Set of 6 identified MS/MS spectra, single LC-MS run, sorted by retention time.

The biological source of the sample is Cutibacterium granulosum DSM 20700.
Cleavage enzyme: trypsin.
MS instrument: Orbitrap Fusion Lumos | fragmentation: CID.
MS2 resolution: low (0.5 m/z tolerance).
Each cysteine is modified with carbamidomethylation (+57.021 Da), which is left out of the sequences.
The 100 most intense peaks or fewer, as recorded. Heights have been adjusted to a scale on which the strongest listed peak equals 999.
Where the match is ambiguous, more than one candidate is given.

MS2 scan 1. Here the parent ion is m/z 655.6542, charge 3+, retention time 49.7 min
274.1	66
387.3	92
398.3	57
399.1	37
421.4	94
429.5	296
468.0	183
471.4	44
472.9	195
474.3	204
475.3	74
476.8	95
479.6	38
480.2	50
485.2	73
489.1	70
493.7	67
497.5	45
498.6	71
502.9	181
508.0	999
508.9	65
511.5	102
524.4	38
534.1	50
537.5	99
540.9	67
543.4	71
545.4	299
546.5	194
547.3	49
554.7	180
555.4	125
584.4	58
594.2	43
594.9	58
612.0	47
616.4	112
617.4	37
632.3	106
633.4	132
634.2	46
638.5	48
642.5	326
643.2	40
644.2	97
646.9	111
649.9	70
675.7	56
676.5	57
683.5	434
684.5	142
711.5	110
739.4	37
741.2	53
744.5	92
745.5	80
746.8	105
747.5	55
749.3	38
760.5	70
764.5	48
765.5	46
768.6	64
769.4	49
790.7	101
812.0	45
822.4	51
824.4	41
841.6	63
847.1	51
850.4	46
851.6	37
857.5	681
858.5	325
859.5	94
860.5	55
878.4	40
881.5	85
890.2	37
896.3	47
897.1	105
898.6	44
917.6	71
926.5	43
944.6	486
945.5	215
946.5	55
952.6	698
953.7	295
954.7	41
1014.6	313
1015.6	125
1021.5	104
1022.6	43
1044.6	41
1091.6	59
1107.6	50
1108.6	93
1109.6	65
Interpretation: HKPFFSNYSPQFYFR [0.99]
Modified residues: none
Calculated mass: 1963.9370 Da
Protein's organism: Cutibacterium granulosum
Fragment ions:
y6 2+ or b7 2+: 429.5
y7 2+: 472.9
y3: 485.2
b8 2+: 511.5
y8 2+ or b9 2+: 554.7
y4: 632.3
b6: 744.5
y5: 760.5
y6: 857.5
y7: 944.6
y7 isotope: 945.5
b8: 1021.5
b8 isotope: 1022.6
y8: 1107.6
b9: 1108.6
b9 isotope: 1109.6

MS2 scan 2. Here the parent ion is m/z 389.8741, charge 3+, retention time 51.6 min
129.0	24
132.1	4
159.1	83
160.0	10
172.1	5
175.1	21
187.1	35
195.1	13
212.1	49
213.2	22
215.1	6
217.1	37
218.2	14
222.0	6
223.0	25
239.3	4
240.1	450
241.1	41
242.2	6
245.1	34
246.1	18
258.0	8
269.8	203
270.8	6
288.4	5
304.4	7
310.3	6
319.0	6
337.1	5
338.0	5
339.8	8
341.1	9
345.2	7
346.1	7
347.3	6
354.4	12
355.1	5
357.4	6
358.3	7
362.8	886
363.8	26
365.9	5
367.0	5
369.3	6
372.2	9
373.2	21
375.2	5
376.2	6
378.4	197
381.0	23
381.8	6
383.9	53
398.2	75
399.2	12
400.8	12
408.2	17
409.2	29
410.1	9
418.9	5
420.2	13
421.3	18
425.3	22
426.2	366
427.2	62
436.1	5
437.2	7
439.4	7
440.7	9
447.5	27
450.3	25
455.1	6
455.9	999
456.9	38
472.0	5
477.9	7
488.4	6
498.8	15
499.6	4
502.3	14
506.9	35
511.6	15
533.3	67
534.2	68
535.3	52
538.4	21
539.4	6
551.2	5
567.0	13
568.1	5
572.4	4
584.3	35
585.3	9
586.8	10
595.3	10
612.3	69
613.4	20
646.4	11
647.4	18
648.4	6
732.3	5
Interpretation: EQWWLHLR [0.99]
Modified residues: none
Calculated mass: 1166.5985 Da
Fragment ions:
Imm-W: 159.1
y1: 175.1
b2-H2O: 240.1
y4 2+: 269.8
y5 2+: 362.8
y3: 425.3
b3-H2O: 426.2
y6 2+: 455.9
y4: 538.4
y4 isotope: 539.4
b4-H2O: 612.3
b4-H2O isotope: 613.4

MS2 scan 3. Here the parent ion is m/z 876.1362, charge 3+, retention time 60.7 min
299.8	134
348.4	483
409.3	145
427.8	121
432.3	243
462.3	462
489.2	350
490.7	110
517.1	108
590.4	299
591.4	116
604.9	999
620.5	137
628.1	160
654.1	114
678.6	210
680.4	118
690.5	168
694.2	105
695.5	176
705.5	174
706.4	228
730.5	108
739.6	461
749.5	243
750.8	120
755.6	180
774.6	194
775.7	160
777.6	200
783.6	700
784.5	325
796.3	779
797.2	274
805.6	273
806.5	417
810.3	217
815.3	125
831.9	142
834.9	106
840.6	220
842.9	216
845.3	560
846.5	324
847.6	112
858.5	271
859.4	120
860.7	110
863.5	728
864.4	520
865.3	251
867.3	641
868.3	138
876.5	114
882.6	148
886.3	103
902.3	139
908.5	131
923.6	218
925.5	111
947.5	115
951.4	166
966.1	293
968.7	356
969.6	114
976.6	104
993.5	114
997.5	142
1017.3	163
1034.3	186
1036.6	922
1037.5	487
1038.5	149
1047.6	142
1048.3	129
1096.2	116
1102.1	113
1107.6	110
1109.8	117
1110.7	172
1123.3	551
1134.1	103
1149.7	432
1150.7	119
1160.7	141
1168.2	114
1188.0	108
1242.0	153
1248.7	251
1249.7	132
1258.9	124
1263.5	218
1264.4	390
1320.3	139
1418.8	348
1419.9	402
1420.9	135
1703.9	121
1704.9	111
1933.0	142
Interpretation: VRRPADLDGLDGIVLPGGESTVFDK [0.90]
Modified residues: none
Calculated mass: 2625.3762 Da
Protein's organism: Cutibacterium granulosum
Fragment ions:
b6 2+: 348.4
y3: 409.3
b8 2+: 462.3
b11 2+: 604.9
b6: 695.5
b14-H2O 2+: 730.5
b14 2+: 739.6
b15 2+: 796.3
y8: 882.6
b8: 923.6
b19 2+: 966.1
y10: 1036.6
y10 isotope: 1037.5
b22 2+: 1109.8
y11: 1149.7
y11 isotope: 1150.7
y12: 1248.7
y12 isotope: 1249.7
y24 2+: 1264.4
y14: 1418.8
y17: 1703.9
y17 isotope: 1704.9

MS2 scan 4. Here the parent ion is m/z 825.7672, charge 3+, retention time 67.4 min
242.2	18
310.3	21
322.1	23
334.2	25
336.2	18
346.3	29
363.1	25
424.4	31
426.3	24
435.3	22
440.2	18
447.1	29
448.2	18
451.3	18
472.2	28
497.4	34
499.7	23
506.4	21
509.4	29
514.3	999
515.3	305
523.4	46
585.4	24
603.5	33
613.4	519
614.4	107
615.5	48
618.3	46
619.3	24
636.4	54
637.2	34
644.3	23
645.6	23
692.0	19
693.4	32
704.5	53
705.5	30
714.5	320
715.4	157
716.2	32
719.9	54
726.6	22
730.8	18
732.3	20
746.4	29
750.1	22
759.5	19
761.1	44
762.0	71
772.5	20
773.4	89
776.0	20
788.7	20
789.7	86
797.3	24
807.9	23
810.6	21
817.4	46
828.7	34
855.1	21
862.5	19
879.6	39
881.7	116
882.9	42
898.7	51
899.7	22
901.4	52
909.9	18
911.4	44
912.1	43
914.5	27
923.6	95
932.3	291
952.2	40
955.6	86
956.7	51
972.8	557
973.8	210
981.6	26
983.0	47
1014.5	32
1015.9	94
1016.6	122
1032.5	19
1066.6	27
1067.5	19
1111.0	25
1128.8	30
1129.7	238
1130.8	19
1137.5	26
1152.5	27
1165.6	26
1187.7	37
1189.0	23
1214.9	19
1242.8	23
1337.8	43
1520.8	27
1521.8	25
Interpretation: SYASQVGGETLSGVALGALTVPAGNR [0.90]
Modified residues: none
Calculated mass: 2474.2765 Da
Fragment ions:
y3: 346.3
y5: 514.3
y5 isotope: 515.3
y6: 613.4
y6 isotope: 614.4
b6: 636.4
b7: 693.4
b15 2+: 704.5
y7: 714.5
y7 isotope: 715.4
b17 2+: 789.7
b19 2+: 881.7
y9: 898.7
y9 isotope: 899.7
b20 2+: 932.3
y10: 955.6
y10 isotope: 956.7
b21-H2O 2+: 972.8
b21 2+: 981.6
b16: 1520.8
b16 isotope: 1521.8

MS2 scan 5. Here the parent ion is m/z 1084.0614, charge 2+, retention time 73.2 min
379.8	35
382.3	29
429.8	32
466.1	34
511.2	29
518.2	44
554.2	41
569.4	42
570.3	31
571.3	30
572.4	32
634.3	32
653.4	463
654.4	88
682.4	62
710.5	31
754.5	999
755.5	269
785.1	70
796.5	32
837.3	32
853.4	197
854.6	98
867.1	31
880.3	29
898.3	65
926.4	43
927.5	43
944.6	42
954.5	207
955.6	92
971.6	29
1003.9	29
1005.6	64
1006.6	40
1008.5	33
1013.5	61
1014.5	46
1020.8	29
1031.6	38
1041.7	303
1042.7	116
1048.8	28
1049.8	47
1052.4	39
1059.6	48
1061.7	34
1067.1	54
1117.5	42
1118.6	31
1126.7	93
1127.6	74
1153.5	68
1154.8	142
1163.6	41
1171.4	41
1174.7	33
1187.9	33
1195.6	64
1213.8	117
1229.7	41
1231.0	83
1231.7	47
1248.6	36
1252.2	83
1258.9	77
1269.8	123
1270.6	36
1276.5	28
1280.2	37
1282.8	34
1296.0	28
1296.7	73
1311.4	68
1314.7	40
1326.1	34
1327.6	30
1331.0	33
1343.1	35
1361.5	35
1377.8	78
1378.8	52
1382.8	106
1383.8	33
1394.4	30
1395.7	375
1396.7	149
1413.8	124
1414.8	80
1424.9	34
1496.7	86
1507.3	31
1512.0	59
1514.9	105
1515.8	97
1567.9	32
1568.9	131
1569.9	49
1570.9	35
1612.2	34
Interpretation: YSEYLELDLSTVTPAIAGPK [0.99]
Modified residues: none
Calculated mass: 2166.1096 Da
Protein's organism: Cutibacterium granulosum
Fragment ions:
y7: 653.4
y7 isotope: 654.4
y8: 754.5
y8 isotope: 755.5
y9: 853.4
y9 isotope: 854.6
y10: 954.5
y10 isotope: 955.6
b8: 1013.5
b8 isotope: 1014.5
y11: 1041.7
y11 isotope: 1042.7
b9: 1126.7
b9 isotope: 1127.6
y12: 1154.8
b10-H2O: 1195.6
b10: 1213.8
y13: 1269.8
b11-H2O: 1296.7
b11: 1314.7
y14: 1382.8
y14 isotope: 1383.8
b12-H2O: 1395.7
b12-H2O isotope: 1396.7
b12: 1413.8
b12 isotope: 1414.8
b13-H2O: 1496.7
y15: 1512.0
b13: 1514.9
b13 isotope: 1515.8

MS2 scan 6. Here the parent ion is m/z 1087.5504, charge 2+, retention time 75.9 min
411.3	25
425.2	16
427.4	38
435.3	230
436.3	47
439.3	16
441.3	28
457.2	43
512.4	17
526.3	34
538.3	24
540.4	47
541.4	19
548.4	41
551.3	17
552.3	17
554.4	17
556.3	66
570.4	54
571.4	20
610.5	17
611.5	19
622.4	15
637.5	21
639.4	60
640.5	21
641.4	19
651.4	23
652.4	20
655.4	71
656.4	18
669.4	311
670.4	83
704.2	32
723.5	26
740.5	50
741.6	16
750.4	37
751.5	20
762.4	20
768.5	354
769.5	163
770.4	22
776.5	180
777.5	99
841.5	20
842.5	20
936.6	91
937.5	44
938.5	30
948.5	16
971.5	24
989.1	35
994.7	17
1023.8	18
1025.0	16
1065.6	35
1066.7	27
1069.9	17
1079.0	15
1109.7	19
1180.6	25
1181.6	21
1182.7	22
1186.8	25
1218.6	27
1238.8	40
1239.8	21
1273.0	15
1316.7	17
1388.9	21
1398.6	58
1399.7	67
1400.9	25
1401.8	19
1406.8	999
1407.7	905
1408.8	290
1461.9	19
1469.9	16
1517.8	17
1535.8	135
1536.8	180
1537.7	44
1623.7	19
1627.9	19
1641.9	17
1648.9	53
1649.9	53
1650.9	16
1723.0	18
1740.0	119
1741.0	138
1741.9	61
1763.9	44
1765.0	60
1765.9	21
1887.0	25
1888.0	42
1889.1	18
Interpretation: VVLVDLEPEDECPMIFLR [0.99]
Modified residues: only the fixed ones
Calculated mass: 2173.0799 Da
Protein's organism: Cutibacterium granulosum
Fragment ions:
b4: 411.3
y3: 435.3
y3 isotope: 436.3
b5: 526.3
y4: 548.4
b6: 639.4
b6 isotope: 640.5
y10 2+: 655.4
a7: 740.5
b7-H2O: 750.4
b7-H2O isotope: 751.5
b7: 768.5
b7 isotope: 769.5
y6: 776.5
y6 isotope: 777.5
y7: 936.6
y7 isotope: 937.5
y8: 1065.6
y8 isotope: 1066.7
y9: 1180.6
y9 isotope: 1181.6
b11: 1238.8
b11 isotope: 1239.8
b12: 1398.6
y11: 1406.8
y11 isotope: 1407.7
y12: 1535.8
y13: 1648.9
y13 isotope: 1649.9
b15: 1740.0
b15 isotope: 1741.0
y14: 1763.9
y14 isotope: 1765.0
b16: 1887.0